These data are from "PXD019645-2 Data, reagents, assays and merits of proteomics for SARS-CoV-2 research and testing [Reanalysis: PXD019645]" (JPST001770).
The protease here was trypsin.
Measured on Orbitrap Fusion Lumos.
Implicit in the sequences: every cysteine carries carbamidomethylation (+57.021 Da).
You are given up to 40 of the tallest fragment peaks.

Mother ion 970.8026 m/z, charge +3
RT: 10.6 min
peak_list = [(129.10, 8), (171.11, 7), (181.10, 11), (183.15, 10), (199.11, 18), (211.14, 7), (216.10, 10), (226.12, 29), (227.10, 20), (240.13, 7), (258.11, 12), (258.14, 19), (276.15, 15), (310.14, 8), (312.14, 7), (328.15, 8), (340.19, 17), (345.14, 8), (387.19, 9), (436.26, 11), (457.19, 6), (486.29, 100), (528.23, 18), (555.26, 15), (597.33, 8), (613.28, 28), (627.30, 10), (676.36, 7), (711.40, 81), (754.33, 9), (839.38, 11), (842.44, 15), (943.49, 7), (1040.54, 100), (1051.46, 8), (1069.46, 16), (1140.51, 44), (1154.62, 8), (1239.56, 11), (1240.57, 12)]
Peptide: KEEPEPETEAVSSSQEIPTMPQPIEK
Confidence in the match: 99%
Not ruled out: none close
Mods: none
Calculated monoisotopic mass: 2909.3852 Da
Cleavages seen: 13 of 25
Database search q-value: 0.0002
Neutral mass: 2909.386 Da
Peak annotations: 129.10 is y1-H2O | 171.11 is int(AV) | 181.10 is int(PT-H2O) | 183.15 is int(IP-CO) | 199.11 is int(PT) | 211.14 is int(IP) | 216.10 is int(SQ) | 226.12 is int(PQ) | 227.10 is int(EP) | 240.13 is b2-H2O | 258.11 is int(QE) | 258.14 is b2 | 276.15 is y2 | 310.14 is int(PET-H2O) | 328.15 is int(PET) | 340.19 is int(EIP) | 345.14 is int(SQE) | 387.19 is b3 | 436.26 is int(PQPI) | 457.19 is int(EPET) | 486.29 is y4 | 528.23 is int(PETEA) | 555.26 is int(PTMPQ) | 597.33 is y5-NH3 | 613.28 is b5 | 627.30 is int(PETEAV) | 711.40 is y6 | 839.38 is b7 | 842.44 is y7 | 943.49 is y8 | 1040.54 is y9 | 1051.46 is b9-H2O | 1069.46 is b9 | 1140.51 is b10 | 1239.56 is b11 | 1240.57 is b11 M+1